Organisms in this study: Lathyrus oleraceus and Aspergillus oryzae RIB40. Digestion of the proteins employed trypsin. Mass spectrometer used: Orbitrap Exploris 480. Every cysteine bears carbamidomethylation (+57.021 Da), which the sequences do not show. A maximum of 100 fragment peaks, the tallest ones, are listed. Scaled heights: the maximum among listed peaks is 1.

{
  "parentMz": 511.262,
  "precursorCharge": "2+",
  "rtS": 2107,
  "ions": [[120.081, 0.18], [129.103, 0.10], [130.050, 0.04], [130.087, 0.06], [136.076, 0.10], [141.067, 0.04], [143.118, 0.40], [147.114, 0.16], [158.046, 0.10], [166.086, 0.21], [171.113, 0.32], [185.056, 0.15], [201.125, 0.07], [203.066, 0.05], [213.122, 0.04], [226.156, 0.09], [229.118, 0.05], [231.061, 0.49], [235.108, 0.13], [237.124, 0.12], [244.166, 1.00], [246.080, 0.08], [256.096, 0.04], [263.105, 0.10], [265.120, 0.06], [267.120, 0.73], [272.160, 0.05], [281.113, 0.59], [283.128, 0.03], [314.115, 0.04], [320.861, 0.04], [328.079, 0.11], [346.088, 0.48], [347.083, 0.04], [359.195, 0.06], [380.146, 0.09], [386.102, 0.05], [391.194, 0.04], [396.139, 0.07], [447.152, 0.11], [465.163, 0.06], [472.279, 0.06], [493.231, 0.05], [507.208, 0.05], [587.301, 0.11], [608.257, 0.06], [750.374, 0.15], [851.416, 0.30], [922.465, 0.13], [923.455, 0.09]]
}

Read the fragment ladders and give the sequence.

The precursor, m/z 511.262 with charge state 2+, has neutral mass 1020.509 Da.

For the y series, read from the C-terminus and start from water plus a proton (19.018):
y1 147.114: +128.096 = K
y2 244.166: +97.052 = P
y3 359.195: +115.029 = D
y4 472.279: +113.084 = L/I
y5 587.301: +115.022 = D
y6 750.374: +163.073 = Y
y7 851.416: +101.042 = T
y8 922.465: +71.049 = A
Delta mass, final y ion to intact peptide (MH+): 99.05 = V

The b ions, taken from the N-terminus, build up from a proton (1.007):
b2 171.113: +170.106 = a gap, perhaps A + V, or G + L/I
b3 272.160: +101.047 = T

Answer: the peptide is VATYDLDPK, with calculated mass 1020.513 Da. The ladders do not distinguish L from I.

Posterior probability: 0.99
Labelled peaks: 129.103 -> y1-H2O; 130.087 -> y1-NH3; 136.076 -> imm(Y); 143.118 -> a2; 147.114 -> y1; 171.113 -> b2; 226.156 -> y2-H2O; 244.166 -> y2; 272.160 -> b3; 359.195 -> y3; 380.146 -> int TYD; 472.279 -> y4; 493.231 -> int TYDL; 507.208 -> int YDLD; 587.301 -> y5; 750.374 -> y6; 851.416 -> y7; 922.465 -> y8